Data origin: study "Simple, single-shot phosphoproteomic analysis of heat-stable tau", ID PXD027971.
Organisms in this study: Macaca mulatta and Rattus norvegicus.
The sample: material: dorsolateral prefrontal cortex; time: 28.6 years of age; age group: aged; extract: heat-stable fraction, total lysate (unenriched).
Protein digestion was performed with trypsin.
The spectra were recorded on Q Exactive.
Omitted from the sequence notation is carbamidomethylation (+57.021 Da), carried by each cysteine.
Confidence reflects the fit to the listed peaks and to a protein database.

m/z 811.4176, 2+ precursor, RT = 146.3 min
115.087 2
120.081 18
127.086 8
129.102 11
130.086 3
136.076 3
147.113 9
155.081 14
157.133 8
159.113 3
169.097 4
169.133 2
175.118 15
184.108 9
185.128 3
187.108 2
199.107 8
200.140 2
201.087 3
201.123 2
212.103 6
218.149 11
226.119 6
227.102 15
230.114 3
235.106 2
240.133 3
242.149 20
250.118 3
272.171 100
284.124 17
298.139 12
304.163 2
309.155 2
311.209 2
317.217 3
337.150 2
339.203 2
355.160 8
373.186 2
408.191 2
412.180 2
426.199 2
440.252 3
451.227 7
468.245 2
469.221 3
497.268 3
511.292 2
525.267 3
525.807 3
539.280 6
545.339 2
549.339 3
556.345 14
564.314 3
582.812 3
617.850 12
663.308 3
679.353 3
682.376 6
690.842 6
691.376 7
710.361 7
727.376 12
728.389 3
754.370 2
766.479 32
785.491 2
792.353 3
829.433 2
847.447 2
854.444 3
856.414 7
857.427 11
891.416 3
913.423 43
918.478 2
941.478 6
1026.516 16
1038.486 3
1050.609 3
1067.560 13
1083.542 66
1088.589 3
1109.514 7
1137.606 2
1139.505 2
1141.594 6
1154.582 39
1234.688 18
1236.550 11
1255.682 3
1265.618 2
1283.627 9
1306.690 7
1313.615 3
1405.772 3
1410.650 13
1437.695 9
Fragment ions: y9 at 1083.542, y10 at 1154.582, b3 at 242.149, Imm-F at 120.081, internal-GPE at 284.124, y8 at 1026.516, y1 at 175.118, y5 at 727.376, internal-PEA at 298.139, y11 at 1283.627, y13 at 1437.695, internal-AGPE at 355.160, a2 at 157.133, b8-H2O at 691.376, y3 at 451.227, y6 at 856.414, y12²⁺ at 690.842, internal-AGP at 226.119, b6 at 539.280, b2 at 185.128, internal-PEAGLG at 525.267, y4 at 564.314, a5 at 440.252, Imm-Y at 136.076, b5 at 468.245, b4 at 339.203, y11-H2O at 1265.618, y2 at 304.163, a4 at 311.209
Best hit: LAGPEAGLGEYLFER (99%)
Modified residues: none
Chemical formula: C74H112N18O23
Monoisotopic mass: 1620.8148 Da
Intensity explained: 38%
Cleavages seen: 12 of 14
Residues the ladder does not order: L1-A2, L8-G9